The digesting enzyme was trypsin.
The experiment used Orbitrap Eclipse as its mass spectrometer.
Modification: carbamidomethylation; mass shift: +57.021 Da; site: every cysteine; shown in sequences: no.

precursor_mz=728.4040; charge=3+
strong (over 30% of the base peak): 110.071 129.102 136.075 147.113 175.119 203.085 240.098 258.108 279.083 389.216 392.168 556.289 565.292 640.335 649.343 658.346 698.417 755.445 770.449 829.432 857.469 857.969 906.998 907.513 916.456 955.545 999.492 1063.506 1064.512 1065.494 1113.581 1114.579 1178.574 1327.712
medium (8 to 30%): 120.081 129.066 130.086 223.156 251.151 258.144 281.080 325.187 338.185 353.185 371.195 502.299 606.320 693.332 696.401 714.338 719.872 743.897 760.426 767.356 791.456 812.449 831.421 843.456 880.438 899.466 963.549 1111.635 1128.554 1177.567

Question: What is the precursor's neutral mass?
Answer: 2182.190 Da. Working: subtract the proton mass 1.00728 from the m/z, then multiply by 3.

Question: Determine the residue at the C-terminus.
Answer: K, that is, lysine.

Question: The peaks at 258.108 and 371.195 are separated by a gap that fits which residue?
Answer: Between the peaks lies a gap of 113.087, matching leucine or isoleucine (L/I), for which the residue mass is 113.084.

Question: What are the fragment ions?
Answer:
147.113  y1 +K
389.216  y3 +NQ
502.299  y4 +I
698.417  y6 +PV
755.445  y7 +G
955.545  y9 +SI
1111.635  y11 +GV
760.426  y15(2+)
857.469  y17(2+) +GH
906.998  y18(2+) +V
963.549  y19(2+) +I
258.108  b2 +EQ
371.195  b3 +I
565.292  b11(2+)
658.346  b13(2+) +VS
129.102  y1-H2O
130.086  y1-NH3
258.144  y2-NH3
240.098  b2-H2O
353.185  b3-H2O
556.289  b11-H2O(2+)
606.320  b12-NH3(2+)
649.343  b13-H2O(2+)
110.071  imm H
857.969  y17(2+)+i

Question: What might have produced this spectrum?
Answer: EQIVGHGLTHGVSIGPVINQK
Reliability: near certain, 99%
Lower-ranked matches: -